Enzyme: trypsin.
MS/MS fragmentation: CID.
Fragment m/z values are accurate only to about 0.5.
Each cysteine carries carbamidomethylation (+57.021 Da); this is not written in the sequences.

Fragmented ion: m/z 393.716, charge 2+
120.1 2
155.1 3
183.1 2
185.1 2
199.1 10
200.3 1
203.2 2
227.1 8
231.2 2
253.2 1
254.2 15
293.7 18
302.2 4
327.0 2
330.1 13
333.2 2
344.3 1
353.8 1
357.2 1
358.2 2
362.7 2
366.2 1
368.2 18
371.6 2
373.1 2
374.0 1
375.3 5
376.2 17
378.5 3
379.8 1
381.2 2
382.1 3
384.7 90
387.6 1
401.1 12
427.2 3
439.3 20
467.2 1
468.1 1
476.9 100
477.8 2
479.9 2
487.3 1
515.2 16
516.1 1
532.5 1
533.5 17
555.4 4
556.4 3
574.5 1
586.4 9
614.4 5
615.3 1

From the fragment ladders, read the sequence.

The precursor ion at m/z 393.716 carries charge 2+, so its neutral mass is 785.417 Da.

y series, C-terminal residue first, counted from water plus a proton (19.018):
y? 155.1: +136.1 = a gap, left open
y? 254.2: +99.1 = V
y? 368.2: +114.0 = N
y? 439.3: +71.1 = A
y? 586.4: +147.1 = F
From the last y ion to the whole peptide (MH+): 200.0 = a gap (could be A + E, or L/I + S, or T + V, in either order)

That gives (200.0 Da)FANV(136.1 Da); these steps do not settle the rest.

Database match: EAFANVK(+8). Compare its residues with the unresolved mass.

200.0 = EA (calculated 200.080)
136.1 = K(+8) (calculated 136.109)
Peptide mass: 785.416 Da (calculated).

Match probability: 99%
Ion assignments: 120.1 = F immonium; 155.1 = y1; 183.1 = b2-H2O; 254.2 = y2; 293.7 = y5++; 330.1 = b3-H2O; 368.2 = y3; 384.7 = precursor-H2O++; 401.1 = b4-H2O; 439.3 = y4; 515.2 = b5-H2O; 586.4 = y5; 614.4 = b6-H2O